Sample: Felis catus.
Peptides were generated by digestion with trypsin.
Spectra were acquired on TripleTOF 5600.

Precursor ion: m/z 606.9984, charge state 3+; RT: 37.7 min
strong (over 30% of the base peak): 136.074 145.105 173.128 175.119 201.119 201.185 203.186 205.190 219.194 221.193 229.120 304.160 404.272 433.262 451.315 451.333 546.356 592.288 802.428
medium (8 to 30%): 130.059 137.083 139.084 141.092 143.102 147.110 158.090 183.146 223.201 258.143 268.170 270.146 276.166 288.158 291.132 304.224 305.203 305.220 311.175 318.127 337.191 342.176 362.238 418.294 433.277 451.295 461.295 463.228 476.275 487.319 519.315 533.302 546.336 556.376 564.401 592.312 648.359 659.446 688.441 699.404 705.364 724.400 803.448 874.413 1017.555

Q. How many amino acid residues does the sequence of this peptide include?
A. 13 residues in total.

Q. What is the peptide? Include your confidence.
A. [+304.2054]-QIIEDNPLGSLC[+57.0215]R, probability 0.99

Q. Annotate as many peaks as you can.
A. y5 592.288, b2 546.356, y1 175.119, y7 802.428, b1 433.277, y2-NH3 318.127, b6 1017.555, y1-NH3 158.090, b3 659.446, y6 705.364